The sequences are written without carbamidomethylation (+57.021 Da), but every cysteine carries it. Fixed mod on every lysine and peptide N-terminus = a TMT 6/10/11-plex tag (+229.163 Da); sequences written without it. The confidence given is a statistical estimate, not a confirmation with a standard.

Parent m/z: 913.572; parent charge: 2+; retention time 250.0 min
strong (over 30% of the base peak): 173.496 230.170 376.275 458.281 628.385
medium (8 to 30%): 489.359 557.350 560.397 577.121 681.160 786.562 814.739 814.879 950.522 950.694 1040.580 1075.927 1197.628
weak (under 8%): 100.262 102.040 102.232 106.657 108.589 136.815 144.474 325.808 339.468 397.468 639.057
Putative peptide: LDVAPISDIIAIK (0.99)
Modifications: only the fixed ones; Calculated monoisotopic mass: 1825.1330 Da; Bond coverage: 7 of 12; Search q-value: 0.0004; Measured neutral mass: 1825.129 Da; Residues whose order the peaks leave open: L1-D2, P5-D8
Fragment annotation: 230.17: cleaved tag, 376.28: y1, 458.28: b2, 489.36: y2, 557.35: b3, 560.40: y3, 628.39: b4, 786.56: y5, 1040.58: b8

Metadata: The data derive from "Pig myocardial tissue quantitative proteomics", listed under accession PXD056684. Organism of origin: Sus scrofa domesticus. Conditions of this sample: strain: Large White; material: myocardial tissue. The peptides result from digestion with trypsin. How were the spectra acquired? On Orbitrap Fusion, using HCD.